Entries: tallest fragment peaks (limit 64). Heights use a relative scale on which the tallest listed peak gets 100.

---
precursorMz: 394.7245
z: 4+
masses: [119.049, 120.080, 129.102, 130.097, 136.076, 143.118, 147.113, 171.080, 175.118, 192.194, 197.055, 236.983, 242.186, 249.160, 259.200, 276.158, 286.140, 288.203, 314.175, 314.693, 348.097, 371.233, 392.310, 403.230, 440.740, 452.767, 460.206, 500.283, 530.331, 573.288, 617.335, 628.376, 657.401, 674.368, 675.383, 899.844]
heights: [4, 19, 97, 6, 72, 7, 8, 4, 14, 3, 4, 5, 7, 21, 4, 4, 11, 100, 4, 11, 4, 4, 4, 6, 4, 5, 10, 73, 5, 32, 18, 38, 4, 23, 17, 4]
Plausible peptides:
1. IKDTDVYIKPDIR: 99%
Modifications: none | Calculated mass: 1574.8668 Da | Mass error: +1.3 ppm
Peak assignments: y1 175.12, y2 288.20, y3 403.23, y4 500.28, y5 628.38, y5++ 314.69, y6++ 371.23, y7++ 452.77, b2 242.19, b5 573.29, internal KDTD 460.21, Y immonium 136.08

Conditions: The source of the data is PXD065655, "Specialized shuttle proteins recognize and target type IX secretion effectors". organism=Flavobacterium johnsoniae. Sample conditions: strain: CJ1827 (streptomycin-resistant derivative of ATCC 17061); material: cell lysate; medium: Casitone Yeast Extract (CYE); extract: anti-GFP co-immunoprecipitation after DSSO cross-linking. Proteins were digested with trypsin. The peptides were measured on Q Exactive Plus. Note that fragments of known charge are reported as if singly charged.